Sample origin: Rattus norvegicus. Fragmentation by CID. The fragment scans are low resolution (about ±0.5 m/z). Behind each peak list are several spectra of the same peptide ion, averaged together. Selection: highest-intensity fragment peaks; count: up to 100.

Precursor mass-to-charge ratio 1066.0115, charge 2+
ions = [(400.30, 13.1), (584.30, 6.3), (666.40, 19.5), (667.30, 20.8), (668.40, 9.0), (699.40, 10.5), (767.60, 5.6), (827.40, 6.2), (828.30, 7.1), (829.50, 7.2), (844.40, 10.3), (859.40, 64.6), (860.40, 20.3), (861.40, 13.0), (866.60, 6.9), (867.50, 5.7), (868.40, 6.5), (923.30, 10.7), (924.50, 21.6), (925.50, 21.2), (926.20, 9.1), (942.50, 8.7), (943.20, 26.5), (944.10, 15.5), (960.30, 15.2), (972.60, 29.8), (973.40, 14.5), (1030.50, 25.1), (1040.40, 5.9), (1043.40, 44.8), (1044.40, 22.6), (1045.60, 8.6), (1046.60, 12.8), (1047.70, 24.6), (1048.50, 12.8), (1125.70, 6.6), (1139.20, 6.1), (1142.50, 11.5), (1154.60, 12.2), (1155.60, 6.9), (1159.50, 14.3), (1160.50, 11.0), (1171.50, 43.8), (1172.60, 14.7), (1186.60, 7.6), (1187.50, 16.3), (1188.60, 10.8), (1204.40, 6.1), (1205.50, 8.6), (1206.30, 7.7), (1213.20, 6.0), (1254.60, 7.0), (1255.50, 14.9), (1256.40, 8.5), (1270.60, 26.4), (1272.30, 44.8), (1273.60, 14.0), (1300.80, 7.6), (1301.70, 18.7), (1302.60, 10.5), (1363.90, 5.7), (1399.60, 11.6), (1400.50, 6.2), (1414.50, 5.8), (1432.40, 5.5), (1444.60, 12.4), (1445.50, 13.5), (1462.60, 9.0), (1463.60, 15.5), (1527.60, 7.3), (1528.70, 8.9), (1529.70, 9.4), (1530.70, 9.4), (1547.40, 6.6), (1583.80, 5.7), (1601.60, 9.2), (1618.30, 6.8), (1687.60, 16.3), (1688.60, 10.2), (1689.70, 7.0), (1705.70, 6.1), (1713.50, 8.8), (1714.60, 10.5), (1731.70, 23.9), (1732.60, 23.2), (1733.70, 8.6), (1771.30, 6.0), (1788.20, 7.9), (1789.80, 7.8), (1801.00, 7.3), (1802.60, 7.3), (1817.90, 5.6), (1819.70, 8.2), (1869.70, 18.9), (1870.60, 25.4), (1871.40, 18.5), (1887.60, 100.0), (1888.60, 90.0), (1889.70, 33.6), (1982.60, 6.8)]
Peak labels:
* 400.30 = y4
* 584.30 = y6
* 699.40 = y7
* 844.40 = y15++ or b7-NH3
* 859.40 = y8
* 860.40 = y8 iso1
* 942.50 = b8-H2O
* 943.20 = b8-NH3
* 944.10 = b8-NH3 iso1
* 960.30 = b8
* 972.60 = y9
* 973.40 = y9 iso1
* 1043.40 = y10
* 1044.40 = y10 iso1
* 1142.50 = b10-NH3
* 1154.60 = y11-NH3
* 1155.60 = y11-NH3 iso1
* 1159.50 = b10
* 1160.50 = b10 iso1
* 1171.50 = y11
* 1172.60 = y11 iso1
* 1254.60 = b11-H2O
* 1255.50 = b11-NH3
* 1256.40 = b11-NH3 iso1
* 1270.60 = y12
* 1272.30 = b11
* 1399.60 = y13
* 1400.50 = y13 iso1
* 1414.50 = b12-H2O
* 1432.40 = b12
* 1527.60 = y14
* 1547.40 = b13
* 1601.60 = b14-NH3
* 1687.60 = y15
* 1688.60 = y15 iso1
* 1714.60 = b15-NH3
* 1731.70 = b15
* 1732.60 = b15 iso1
* 1801.00 = y16
* 1869.70 = b17-H2O
* 1870.60 = b17-NH3
* 1871.40 = b17-NH3 iso1
* 1887.60 = b17
* 1888.60 = b17 iso1
Call: NSEIC(+57.02)QEVQAIC(+57.02)DALGVPK
Estimated probability: 0.99
Modifications: carbamidomethylation on C5 and carbamidomethylation on C12
Formula: C88H147N25O32S2
Intensity explained: 61%
Bond coverage: 13 of 18